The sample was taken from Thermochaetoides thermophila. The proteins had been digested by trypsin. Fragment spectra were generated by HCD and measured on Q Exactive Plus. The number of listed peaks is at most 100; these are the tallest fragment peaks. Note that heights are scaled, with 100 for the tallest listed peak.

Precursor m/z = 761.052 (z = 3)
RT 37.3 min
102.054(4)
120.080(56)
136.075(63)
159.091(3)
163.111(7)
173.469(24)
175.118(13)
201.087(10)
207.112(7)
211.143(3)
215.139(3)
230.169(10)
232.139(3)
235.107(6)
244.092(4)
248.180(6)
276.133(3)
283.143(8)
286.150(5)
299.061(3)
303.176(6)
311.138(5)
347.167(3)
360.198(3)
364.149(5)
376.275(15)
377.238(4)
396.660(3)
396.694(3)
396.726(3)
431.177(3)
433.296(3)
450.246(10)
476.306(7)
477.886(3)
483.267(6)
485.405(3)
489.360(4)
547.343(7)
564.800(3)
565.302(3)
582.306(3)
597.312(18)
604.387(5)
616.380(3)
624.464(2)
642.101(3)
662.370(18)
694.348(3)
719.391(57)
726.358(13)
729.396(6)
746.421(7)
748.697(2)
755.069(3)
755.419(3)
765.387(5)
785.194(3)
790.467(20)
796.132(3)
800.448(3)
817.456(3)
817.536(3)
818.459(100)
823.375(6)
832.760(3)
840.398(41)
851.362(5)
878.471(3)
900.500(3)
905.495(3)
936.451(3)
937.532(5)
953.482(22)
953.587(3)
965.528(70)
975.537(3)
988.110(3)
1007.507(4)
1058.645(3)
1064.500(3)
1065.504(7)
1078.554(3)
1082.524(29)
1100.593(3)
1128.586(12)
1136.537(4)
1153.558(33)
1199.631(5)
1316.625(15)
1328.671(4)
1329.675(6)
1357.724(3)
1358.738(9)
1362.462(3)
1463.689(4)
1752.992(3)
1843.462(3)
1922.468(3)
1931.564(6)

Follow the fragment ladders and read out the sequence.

The neutral mass is 2280.134 Da for the 3+ precursor at m/z 761.052.

y ladder (C-terminus first), start = water + proton (19.018):
y1 175.118: +156.100 = R
y2 303.176: +128.058 = Q
y3 450.246: +147.070 = F
y4 597.312: +147.066 = F
y5 726.358: +129.046 = E
y6 840.398: +114.040 = N
y7 953.482: +113.084 = L/I
y8 1082.524: +129.042 = E
y9 1153.558: +71.034 = A
y10 1316.625: +163.067 = Y
y11 1463.689: +147.064 = F
The gap from the last y ion to the whole peptide (MH+) is 817.45, which corresponds to an unresolved gap

The b-ion series, read from the N-terminus, with a start of 1.007 (one proton):
b1 377.238: +376.231 = F with the terminal +229.16
b2 476.306: +99.068 = V
b3 547.343: +71.037 = A
b4 662.370: +115.027 = D
b5 719.391: +57.021 = G
b6 818.459: +99.068 = V
b7 965.528: +147.069 = F
b8 1128.586: +163.058 = Y
b9 1199.631: +71.045 = A
b10 1328.671: +129.040 = E

Peptide match [+229.1629]-FVADGVFYAELNEFFQR; calc. mass 2280.142 Da. Note that the steps do not separate L from I.

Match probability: 0.99
Labelled peaks:
Imm-E	102.054
Imm-F	120.080
Imm-Y	136.075
y1	175.118
int AE	201.087
int YA-CO	207.112
whole tag	230.169
int YA	235.107
int NE	244.092
int FQ	276.133
int FY-CO	283.143
y2-NH3	286.150
y2	303.176
int FY	311.138
int YAE	364.149
b1	377.238
y3	450.246
b2	476.306
b3	547.343
y4	597.312
b4	662.370
b5	719.391
y5	726.358
a6	790.467
b6-H2O	800.448
b6	818.459
y6-NH3	823.375
y6	840.398
y7-NH3	936.451
a7	937.532
y7	953.482
b7	965.528
y8-NH3	1065.504
y8	1082.524
a8	1100.593
b8	1128.586
y9-NH3	1136.537
y9	1153.558
b9	1199.631
y10	1316.625
b10	1328.671
b10 isotope	1329.675
y11	1463.689